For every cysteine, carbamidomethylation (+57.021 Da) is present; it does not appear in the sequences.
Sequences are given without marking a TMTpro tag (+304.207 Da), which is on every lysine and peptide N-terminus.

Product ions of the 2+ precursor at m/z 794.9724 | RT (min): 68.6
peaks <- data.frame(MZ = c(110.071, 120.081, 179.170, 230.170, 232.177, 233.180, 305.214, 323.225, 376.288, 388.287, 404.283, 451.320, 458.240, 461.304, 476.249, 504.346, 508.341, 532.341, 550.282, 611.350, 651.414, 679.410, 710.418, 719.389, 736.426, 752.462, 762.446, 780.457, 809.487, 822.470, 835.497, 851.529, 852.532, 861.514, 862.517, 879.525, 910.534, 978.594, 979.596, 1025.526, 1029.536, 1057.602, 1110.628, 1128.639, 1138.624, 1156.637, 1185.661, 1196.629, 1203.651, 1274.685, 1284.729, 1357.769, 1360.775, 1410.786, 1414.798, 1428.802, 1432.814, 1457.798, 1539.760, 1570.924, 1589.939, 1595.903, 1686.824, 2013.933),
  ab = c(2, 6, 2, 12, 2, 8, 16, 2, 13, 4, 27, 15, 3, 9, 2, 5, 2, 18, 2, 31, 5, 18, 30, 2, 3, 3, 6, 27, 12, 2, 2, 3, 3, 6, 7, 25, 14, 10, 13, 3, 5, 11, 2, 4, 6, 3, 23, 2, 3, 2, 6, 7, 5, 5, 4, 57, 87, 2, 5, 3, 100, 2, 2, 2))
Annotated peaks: 120.081 [imm. F], 305.214 [cleaved tag], 376.288 [a1], 404.283 [b1], 451.320 [y1], 461.304 [b2], 504.346 [a3], 532.341 [b3], 611.350 [y2], 651.414 [a4], 679.410 [b4], 710.418 [y3], 752.462 [a5], 762.446 [b5-H2O], 780.457 [b5], 809.487 [y4], 851.529 [a6], 852.532 [a6 iso1], 861.514 [b6-H2O], 879.525 [b6], 910.534 [y5], 978.594 [b7], 1057.602 [y6], 1110.628 [y7-H2O], 1128.639 [y7], 1138.624 [b8], 1185.661 [y8]
Ranking:
1) VGAFTVVCK | 0.99
Modified residues: only the fixed ones; Precursor error: -0.1 ppm; Intensity explained: 48%; Bond coverage: 8 of 8; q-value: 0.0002; Protein: Aspartate aminotransferase, mitochondrial (Got2, P00507); Location: 288-296; Neutral mass: 1587.930 Da; Order taken from the database: none

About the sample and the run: The biological source of the sample is Rattus norvegicus. Sample conditions: material: hippocampus; time: aged (70 weeks old at start); tmt mix: ethanol gavage and water gavage rats; fraction: 20. The protein sample was treated with trypsin for digestion. These spectra were measured on Q Exactive HF.